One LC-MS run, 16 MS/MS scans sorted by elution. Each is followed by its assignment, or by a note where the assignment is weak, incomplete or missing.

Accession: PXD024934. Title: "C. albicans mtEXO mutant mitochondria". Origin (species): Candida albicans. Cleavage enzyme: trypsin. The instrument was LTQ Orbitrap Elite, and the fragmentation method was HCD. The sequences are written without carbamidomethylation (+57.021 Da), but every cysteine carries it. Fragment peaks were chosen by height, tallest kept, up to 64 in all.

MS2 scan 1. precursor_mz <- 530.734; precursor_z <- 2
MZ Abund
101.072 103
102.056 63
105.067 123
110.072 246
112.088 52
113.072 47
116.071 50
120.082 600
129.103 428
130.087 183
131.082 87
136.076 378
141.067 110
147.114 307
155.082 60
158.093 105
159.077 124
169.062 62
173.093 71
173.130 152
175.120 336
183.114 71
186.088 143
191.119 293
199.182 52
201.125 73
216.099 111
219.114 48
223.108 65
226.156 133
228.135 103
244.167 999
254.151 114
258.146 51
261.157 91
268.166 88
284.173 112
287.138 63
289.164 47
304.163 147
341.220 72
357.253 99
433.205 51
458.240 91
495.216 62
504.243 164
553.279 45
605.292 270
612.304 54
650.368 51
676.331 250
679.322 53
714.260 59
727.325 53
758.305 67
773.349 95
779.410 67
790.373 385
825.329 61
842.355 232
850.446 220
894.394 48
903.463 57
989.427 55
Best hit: AFDDESVQK, carrying a sodium ion in place of a proton (+21.982 Da) at an undetermined site
Probability correct: 0.90
Fragment matches:
- imm. Q, 101.072
- imm. F, 120.082
- y1-H2O+, 129.103
- y1-NH3+, 130.087
- y1+, 147.114
- a2+, 191.119
- b2+, 219.114
- y2-NH3+, 258.146
- y8++, 495.216
- y5+, 612.304
- y6+, 727.325
- y7-NH3+, 825.329
- y7+, 842.355
- y8+, 989.427

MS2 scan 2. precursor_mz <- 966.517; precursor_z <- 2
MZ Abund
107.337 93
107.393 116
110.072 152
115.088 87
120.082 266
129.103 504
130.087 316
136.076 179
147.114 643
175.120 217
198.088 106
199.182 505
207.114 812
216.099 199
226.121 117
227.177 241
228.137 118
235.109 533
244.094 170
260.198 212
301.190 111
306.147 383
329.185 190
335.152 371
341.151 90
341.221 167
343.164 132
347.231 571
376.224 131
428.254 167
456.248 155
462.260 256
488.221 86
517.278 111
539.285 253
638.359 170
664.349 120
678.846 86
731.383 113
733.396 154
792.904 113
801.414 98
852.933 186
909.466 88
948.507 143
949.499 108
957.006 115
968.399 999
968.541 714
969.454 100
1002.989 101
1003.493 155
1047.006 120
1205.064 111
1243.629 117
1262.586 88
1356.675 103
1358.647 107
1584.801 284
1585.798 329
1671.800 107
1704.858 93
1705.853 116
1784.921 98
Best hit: LINESTLGREENIDSLK via the M+1 peak
Probability correct: 0.99
Fragment matches:
- y1-H2O+, 129.103
- y1-NH3+, 130.087
- y1+, 147.114
- a2+, 199.182
- b2+, 227.177
- y2+, 260.198
- b3+, 341.221
- internal NID, 343.164
- y3+, 347.231
- y4+, 462.260
- b5-H2O+, 539.285
- b12++, 678.846
- y13++, 731.383
- b14++, 792.904
- y7-NH3+, 801.414
- y15++, 852.933
- y16++, 909.466
- precursor-H2O++, 957.006
- b12+, 1356.675
- b14+, 1584.801
- b14+ M+1, 1585.798
- b15+, 1671.800
- y15+, 1704.858
- y15+ M+1, 1705.853
- b16+, 1784.921

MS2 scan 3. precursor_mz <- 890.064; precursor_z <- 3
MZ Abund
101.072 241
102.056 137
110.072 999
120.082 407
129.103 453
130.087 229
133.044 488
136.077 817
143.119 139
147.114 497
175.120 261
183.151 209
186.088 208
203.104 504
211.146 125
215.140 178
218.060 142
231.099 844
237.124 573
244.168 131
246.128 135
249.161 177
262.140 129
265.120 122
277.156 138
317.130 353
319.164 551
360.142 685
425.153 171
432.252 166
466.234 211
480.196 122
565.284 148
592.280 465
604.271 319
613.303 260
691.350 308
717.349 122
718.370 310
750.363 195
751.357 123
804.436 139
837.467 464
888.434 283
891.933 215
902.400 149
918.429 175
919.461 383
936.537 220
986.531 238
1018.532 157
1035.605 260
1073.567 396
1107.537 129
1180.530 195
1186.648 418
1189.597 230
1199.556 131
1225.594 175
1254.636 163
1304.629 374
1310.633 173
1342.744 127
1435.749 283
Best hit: TYCLQHVEDEHFEN[+0.9840]IHFFGDK via the M+2 peak
Probability correct: 0.80
Runners-up: TYCLQ[+0.9840]HVEDEHFENIHFFGDK via the M+2 peak 0.05
Fragment matches, assuming the first:
- imm. Q, 101.072
- imm. E, 102.056
- imm. H, 110.072
- imm. F, 120.082
- y1-H2O+, 129.103
- y1-NH3+, 130.087
- imm. C(cam), 133.044
- imm. Y, 136.077
- y1+, 147.114
- a2+, 237.124
- y2+, 262.140
- b2+, 265.120
- y3+, 319.164
- b3+, 425.153
- y4+, 466.234
- y5+, 613.303
- y6+, 750.363

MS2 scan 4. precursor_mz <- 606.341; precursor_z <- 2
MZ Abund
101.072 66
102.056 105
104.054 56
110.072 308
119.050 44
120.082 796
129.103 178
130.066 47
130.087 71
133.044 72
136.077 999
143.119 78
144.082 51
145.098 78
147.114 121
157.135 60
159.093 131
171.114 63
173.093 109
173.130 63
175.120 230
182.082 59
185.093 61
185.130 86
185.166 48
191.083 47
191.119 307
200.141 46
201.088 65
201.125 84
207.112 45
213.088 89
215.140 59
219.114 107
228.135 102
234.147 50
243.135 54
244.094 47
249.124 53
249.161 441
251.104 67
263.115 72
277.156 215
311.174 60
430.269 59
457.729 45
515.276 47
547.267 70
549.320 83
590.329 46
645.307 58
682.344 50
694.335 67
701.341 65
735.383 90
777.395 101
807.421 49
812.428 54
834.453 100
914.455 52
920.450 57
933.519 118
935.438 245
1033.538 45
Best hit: IYVVADFGGIR via the M+2 peak
Probability correct: 0.75
Runners-up: another sequence or form 0.25
Fragment matches:
- imm. F, 120.082
- imm. Y, 136.077
- internal VA-CO, 143.119
- internal VA, 171.114
- y1+, 175.120
- internal GGI, 228.135
- a2+, 249.161
- b2+, 277.156
- y5+, 549.320
- y7+, 735.383
- y8+, 834.453
- y9+, 933.519

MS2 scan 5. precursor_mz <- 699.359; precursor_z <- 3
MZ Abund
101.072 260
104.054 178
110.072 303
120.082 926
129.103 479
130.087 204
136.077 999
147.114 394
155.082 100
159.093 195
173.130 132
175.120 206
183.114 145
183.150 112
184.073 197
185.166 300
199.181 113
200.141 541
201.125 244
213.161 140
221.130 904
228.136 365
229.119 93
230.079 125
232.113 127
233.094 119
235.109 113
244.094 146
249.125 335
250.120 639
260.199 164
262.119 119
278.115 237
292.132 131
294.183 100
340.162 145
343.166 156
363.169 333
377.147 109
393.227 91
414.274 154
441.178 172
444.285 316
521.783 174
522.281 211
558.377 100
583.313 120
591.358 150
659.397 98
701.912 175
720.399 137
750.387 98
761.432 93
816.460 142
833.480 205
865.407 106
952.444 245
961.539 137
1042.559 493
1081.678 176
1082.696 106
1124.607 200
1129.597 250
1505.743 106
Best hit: TFNIINDFSPEEEAAIRK via the M+2 peak
Probability correct: 0.90
Fragment matches:
- imm. F, 120.082
- y1-H2O+, 129.103
- y1-NH3+, 130.087
- y1+, 147.114
- y3-NH3++, 200.141
- a2+, 221.130
- b2+, 249.125
- internal IND, 343.166
- b3+, 363.169
- internal NDF, 377.147
- y9++, 521.783
- y9++ M+1, 522.281
- y5+, 558.377
- y7+, 816.460
- y9+, 1042.559
- y10+, 1129.597
- y13+, 1505.743

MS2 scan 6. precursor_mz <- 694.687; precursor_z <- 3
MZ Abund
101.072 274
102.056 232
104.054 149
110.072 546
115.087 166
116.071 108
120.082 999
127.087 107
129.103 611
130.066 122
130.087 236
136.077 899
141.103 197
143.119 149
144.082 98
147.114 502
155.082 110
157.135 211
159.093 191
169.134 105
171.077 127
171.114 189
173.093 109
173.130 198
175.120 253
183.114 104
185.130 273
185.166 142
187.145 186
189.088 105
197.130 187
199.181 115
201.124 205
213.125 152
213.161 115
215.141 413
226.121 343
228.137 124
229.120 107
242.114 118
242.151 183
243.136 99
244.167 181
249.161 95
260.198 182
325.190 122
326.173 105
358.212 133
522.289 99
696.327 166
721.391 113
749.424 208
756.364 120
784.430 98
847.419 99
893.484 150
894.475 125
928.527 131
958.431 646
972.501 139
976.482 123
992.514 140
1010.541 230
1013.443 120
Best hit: STARPGADSDIGGFGGLFDLK via the M+1 peak
Probability correct: 0.90
Fragment matches:
- imm. F, 120.082
- y1-H2O+, 129.103
- y1-NH3+, 130.087
- y1+, 147.114
- b2-H2O+, 171.077
- b2+, 189.088
- internal PGA, 226.121
- internal IGG, 228.137
- b3-H2O+, 242.114
- y2+, 260.198
- y4+, 522.289
- y7+, 749.424
- b8+, 756.364
- b10+, 958.431
- y10-H2O+, 992.514
- y10+, 1010.541

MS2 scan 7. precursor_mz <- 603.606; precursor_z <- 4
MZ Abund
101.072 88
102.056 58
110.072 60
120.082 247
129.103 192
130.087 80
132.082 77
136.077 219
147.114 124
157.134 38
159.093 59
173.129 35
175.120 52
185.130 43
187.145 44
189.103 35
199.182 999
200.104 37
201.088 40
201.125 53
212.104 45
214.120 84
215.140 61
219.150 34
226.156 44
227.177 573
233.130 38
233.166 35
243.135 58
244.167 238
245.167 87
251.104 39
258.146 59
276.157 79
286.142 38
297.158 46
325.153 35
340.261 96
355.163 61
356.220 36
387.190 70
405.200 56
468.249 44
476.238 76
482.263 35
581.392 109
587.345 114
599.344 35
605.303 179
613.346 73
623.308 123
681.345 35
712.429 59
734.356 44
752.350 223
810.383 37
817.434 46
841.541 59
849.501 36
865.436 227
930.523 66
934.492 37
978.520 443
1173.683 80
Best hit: LLGDVTIAQGGVLPNIHQNLLPK via the M+1 peak
Probability correct: 0.90
Fragment matches:
- imm. Q, 101.072
- imm. H, 110.072
- y1-H2O+, 129.103
- y1-NH3+, 130.087
- y1+, 147.114
- a2+, 199.182
- internal GGV, 214.120
- y2-H2O+, 226.156
- b2+, 227.177
- y2+, 244.167
- internal LGD, 286.142
- y10++, 587.345
- b6+, 599.344
- b7+, 712.429
- y7+, 849.501
- y10+, 1173.683

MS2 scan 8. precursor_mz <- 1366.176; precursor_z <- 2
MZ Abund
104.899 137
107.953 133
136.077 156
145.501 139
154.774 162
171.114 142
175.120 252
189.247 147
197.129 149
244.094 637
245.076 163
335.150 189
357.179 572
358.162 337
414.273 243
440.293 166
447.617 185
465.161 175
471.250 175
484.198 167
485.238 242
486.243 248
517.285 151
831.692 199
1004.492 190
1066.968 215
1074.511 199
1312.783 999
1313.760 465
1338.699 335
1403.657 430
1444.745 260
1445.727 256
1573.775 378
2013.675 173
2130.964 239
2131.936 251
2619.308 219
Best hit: DELIVSGNSLEAVSQNAADIQQICR via the M+1 peak
Probability correct: 0.65
Runners-up: DELIVSGN[+0.9840]SLEAVSQNAADIQQICR 0.25
A deamidated peptide is hard to tell from a heavier isotope of the unmodified one.
Fragment matches, assuming the first:
- y1+, 175.120
- b2+, 245.076
- y2+, 335.150
- b3+, 358.162
- b4+, 471.250
- y12+, 1403.657
- y14+, 1573.775

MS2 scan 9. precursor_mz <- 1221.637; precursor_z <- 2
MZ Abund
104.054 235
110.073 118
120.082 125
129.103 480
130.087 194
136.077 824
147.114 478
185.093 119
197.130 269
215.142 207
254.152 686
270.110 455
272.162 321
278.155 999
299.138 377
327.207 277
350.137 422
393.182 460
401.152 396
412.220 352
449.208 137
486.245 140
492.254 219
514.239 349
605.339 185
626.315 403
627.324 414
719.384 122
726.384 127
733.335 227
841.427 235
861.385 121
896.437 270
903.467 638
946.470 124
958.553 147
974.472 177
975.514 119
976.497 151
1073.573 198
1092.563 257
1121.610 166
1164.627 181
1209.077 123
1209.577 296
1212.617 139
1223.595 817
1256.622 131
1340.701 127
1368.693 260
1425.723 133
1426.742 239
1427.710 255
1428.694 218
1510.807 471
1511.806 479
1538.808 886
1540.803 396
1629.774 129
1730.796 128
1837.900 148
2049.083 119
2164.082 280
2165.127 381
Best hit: DAYVYQRPVYIGLPSNLVDMK via the M+1 peak
Probability correct: 0.99
Fragment matches:
- imm. M, 104.054
- y1-H2O+, 129.103
- y1-NH3+, 130.087
- imm. Y, 136.077
- y1+, 147.114
- y2+, 278.155
- internal PSN, 299.138
- internal NLV, 327.207
- b3+, 350.137
- y3+, 393.182
- internal LPSN, 412.220
- b4+, 449.208
- y4+, 492.254
- y5+, 605.339
- internal PSNLVD, 626.315
- internal PSNLVD M+1, 627.324
- y6+, 719.384
- b7+, 896.437
- y8+, 903.467
- b17++, 975.514
- y10+, 1073.573
- b9+, 1092.563
- precursor-NH3++, 1212.617
- a11+, 1340.701
- b11+, 1368.693
- b12+, 1425.723
- a13+, 1510.807
- a13+ M+1, 1511.806
- b13+, 1538.808
- b18+, 2049.083

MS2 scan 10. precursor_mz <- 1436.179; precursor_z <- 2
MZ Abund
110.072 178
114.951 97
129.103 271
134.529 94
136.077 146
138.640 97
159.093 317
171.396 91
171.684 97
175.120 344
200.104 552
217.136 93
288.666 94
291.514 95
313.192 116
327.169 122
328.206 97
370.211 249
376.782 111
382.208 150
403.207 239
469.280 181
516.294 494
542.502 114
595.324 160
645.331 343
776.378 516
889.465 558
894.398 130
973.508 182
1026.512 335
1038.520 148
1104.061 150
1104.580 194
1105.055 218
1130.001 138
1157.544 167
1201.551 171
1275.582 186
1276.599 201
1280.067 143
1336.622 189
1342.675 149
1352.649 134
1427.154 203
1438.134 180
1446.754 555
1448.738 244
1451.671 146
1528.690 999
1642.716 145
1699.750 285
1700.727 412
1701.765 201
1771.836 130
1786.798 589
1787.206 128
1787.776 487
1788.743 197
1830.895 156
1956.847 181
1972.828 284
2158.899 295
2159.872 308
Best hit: AQIGVGSVWWSGNPCNMHLMELNNR via the M+1 peak
Probability correct: 0.90
Runners-up: AQIGVGSVWWSGN[+0.9840]PCNMHLMELNNR 0.05
A deamidated peptide is hard to tell from a heavier isotope of the unmodified one.
Fragment matches, assuming the first:
- imm. H, 110.072
- imm. W, 159.093
- y1+, 175.120
- b2+, 200.104
- b3+, 313.192
- b4+, 370.211
- y3+, 403.207
- b5+, 469.280
- y4+, 516.294
- b7-H2O+, 595.324
- y5+, 645.331
- y6+, 776.378
- y7+, 889.465
- y8+, 1026.512
- y9+, 1157.544
- y20++, 1201.551
- b13+, 1342.675
- precursor-NH3++, 1427.154
- y12+, 1528.690
- y13+, 1642.716
- y14+, 1699.750
- y15+, 1786.798
- y16+, 1972.828
- y17+, 2158.899

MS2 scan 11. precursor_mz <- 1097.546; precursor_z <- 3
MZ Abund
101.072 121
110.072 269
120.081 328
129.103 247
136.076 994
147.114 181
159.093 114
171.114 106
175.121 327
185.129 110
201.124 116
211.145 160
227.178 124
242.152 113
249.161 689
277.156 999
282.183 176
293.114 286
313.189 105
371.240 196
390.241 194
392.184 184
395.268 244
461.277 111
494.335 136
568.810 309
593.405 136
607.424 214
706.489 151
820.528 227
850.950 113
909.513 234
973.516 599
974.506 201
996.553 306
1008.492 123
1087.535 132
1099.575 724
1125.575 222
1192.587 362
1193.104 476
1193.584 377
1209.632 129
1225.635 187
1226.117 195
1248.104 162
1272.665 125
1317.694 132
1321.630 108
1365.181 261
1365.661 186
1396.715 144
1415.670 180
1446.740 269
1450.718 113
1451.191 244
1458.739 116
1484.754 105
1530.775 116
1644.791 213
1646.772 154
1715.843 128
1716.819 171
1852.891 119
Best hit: YLIATSEQ[+0.9840]PISAYHAGEWFESPAEQLPVR
Probability correct: 0.95
Fragment matches:
- imm. Q, 101.072
- imm. H, 110.072
- imm. F, 120.081
- imm. Y, 136.076
- imm. W, 159.093
- y1+, 175.121
- internal IA, 185.129
- internal IS, 201.124
- internal PI, 211.145
- internal LI, 227.178
- internal QL, 242.152
- a2+, 249.161
- b2+, 277.156
- y3+, 371.240
- b3+, 390.241
- b4+, 461.277
- y8+, 909.513
- y9+, 996.553
- y17++, 1008.492
- y19++, 1087.535
- b10-H2O+, 1099.575
- y10+, 1125.575
- y21++, 1192.587
- y22-H2O++, 1248.104
- y11+, 1272.665
- y23++, 1321.630
- y25++, 1415.670
- y26++, 1451.191
- y12+, 1458.739
- y14+, 1644.791
- y15+, 1715.843
- y16+, 1852.891

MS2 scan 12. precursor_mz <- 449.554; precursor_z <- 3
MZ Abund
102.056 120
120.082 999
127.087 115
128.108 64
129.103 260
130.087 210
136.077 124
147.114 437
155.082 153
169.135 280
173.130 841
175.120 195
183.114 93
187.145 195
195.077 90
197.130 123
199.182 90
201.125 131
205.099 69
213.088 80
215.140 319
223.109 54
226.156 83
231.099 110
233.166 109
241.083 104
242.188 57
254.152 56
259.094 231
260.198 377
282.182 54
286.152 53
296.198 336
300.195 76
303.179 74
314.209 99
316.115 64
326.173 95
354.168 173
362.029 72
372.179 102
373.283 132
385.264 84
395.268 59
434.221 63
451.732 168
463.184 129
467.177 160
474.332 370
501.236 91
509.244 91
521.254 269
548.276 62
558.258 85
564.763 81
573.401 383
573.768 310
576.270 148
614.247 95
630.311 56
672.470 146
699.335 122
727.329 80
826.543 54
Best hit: SLEDFLVSMQR with a sodium ion in place of a proton (+21.982 Da); the site is not settled
Probability correct: 0.90
Fragment matches:
- imm. E, 102.056
- imm. F, 120.082
- a2+, 173.130
- y1+, 175.120
- b2-H2O+, 183.114
- b2+, 201.125
- internal LVS-H2O, 282.182
- y2-NH3+, 286.152
- internal LVS, 300.195
- y2+, 303.179
- y3+, 434.221
- b4+, 467.177
- y8++, 509.244
- y4+, 521.254
- y9-H2O++, 564.763
- y9++, 573.768
- b5+, 614.247
- y10++, 630.311
- a6+, 699.335
- b6+, 727.329

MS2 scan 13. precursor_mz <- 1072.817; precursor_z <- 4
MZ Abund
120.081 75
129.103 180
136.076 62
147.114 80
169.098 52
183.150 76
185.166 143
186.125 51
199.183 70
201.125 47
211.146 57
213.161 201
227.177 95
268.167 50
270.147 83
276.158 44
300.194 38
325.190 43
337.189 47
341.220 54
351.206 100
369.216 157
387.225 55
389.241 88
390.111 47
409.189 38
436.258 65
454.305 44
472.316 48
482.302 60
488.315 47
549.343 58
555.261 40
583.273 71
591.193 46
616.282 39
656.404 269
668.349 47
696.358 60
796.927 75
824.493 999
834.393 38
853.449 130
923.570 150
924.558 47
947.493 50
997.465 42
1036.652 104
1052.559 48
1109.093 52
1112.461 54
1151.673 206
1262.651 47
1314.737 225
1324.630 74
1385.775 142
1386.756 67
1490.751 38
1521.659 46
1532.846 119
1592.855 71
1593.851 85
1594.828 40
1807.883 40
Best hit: VLSSIPLN[+0.9840]EEICVQSDVGKPIVISDPNSEIAKPYFDIAK via the M+2 peak
Probability correct: 0.25
Runners-up: VLSSIPLNEEICVQSDVGKPIVISDPNSEIAKPYFDIAK via the M+3 peak 0.25; VLSSIPLNEEICVQ[+0.9840]SDVGKPIVISDPNSEIAKPYFDIAK via the M+2 peak 0.10; another sequence or form 0.40
A deamidated peptide is hard to tell from a heavier isotope of the unmodified one.
Fragment matches, assuming the first:
- imm. F, 120.081
- y1-H2O+, 129.103
- imm. Y, 136.076
- y1+, 147.114
- a2+, 185.166
- y2-NH3+, 201.125
- b2+, 213.161
- b3+, 300.194
- b4-H2O+, 369.216
- b4+, 387.225
- b5-H2O+, 482.302
- y14++, 796.927
- y7+, 853.449
- y20++, 1109.093
- y14+, 1592.855
- y29-NH3++, 1593.851

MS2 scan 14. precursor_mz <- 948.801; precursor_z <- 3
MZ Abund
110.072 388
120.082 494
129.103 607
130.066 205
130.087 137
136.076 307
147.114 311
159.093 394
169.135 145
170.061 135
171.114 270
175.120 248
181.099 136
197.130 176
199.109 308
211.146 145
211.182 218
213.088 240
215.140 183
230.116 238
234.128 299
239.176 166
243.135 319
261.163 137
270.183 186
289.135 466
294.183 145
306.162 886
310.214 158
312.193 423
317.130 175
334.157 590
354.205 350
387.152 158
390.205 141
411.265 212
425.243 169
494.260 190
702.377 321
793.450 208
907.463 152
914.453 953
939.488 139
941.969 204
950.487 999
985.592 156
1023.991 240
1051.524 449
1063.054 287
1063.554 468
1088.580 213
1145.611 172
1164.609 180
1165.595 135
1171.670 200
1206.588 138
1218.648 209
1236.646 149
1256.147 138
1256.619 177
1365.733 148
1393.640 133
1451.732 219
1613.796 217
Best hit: WFVGDDPTLTVYSQALHPDGNIGWR
Probability correct: 0.90
Fragment matches:
- imm. H, 110.072
- imm. F, 120.082
- imm. Y, 136.076
- imm. W, 159.093
- y1+, 175.120
- internal PTL-H2O, 294.183
- a2+, 306.162
- internal PTL, 312.193
- b2+, 334.157
- internal VGDD, 387.152
- y6+, 702.377
- y16++, 907.463
- y8+, 914.453
- y9+, 1051.524
- y19++, 1063.054
- y19++ M+1, 1063.554
- y10+, 1164.609
- y22++, 1206.588
- y23++, 1256.147
- y14+, 1613.796

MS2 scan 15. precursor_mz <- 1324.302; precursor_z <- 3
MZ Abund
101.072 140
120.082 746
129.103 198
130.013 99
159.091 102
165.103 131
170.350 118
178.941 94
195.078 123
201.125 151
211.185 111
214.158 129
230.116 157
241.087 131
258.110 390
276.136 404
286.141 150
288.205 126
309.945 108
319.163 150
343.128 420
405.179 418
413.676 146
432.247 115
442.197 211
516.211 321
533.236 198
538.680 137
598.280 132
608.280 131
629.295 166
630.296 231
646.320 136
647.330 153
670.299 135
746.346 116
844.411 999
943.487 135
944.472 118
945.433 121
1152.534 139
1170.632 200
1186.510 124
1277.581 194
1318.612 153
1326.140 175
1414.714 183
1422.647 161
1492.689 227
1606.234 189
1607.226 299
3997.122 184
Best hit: QEFQLLDIDDGYLSLMTADGDTKDDVKVPEGELGDK via the M+1 peak
Probability correct: 0.90
Fragment matches:
- a1+, 101.072
- imm. F, 120.082
- y1-H2O+, 129.103
- internal LS, 201.125
- a2+, 230.116
- b2-NH3+, 241.087
- b2+, 258.110
- internal FQ, 276.136
- internal LGD, 286.141
- y3+, 319.163
- b3+, 405.179
- y4+, 432.247
- b4-NH3+, 516.211
- b4+, 533.236
- b5-NH3+, 629.295
- b5-NH3+ M+1, 630.296
- b5+, 646.320
- y8+, 844.411
- y9+, 943.487
- y11+, 1170.632
- y30++, 1606.234

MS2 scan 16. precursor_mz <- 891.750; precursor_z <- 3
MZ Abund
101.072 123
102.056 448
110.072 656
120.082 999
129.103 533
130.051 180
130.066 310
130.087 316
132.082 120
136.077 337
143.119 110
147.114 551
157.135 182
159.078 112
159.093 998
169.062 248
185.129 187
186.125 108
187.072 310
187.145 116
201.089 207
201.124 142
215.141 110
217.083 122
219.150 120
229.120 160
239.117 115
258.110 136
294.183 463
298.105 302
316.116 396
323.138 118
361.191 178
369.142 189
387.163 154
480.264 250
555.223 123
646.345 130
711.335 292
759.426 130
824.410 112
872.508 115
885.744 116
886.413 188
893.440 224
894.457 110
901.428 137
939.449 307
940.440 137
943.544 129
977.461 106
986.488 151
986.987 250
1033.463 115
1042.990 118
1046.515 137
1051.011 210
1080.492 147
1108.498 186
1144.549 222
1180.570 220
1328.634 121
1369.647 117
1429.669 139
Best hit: unassigned